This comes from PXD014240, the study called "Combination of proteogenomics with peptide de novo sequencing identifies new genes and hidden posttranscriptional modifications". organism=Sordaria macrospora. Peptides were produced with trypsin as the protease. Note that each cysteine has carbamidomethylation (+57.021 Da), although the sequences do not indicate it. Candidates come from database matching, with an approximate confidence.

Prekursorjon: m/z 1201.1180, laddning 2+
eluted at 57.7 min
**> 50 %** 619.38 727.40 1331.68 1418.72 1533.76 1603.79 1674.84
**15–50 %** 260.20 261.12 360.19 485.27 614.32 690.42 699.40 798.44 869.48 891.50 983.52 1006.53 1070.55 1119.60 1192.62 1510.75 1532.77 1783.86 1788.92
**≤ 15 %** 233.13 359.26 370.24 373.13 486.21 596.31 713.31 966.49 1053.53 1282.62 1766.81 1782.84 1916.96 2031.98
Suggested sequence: KLQDEIAANSPDLDSNAPYVLK
Posterior probability: 99%
Molecular formula: C105H169N27O37
Calculated monoisotopic mass: 2400.2173 Da
Precursor error: +1.7 ppm
Intensity explained: 88%
Bonds covered: 15 of 21
Source protein: Tubulin-specific chaperone A (SMACR_04584, A0A8S9A5S3)
Neutral mass: 2400.221 Da
Order taken from the database: K1-Q3, P11-D12, S15-N16, P18-Y19, L21-K22
Annotated peaks:
260.20 y2
359.26 y3
619.38 y5
690.42 y6
891.50 y8
1006.53 y9
1119.60 y10
1331.68 y12
1418.72 y13
1532.77 y14
1603.79 y15
1674.84 y16
1916.96 y18
2031.98 y19
370.24 b3
485.27 b4
614.32 b5
727.40 b6
798.44 b7
869.48 b8
983.52 b9
1070.55 b10
1282.62 b12
1510.75 b14
1782.84 b17
596.31 b5-H2O
966.49 b9-NH3
1053.53 b10-NH3
699.40 a6
1192.62 prec-NH3²⁺
233.13 internal-PY-CO
261.12 internal-PY
360.19 internal-PYV
373.13 internal-QDE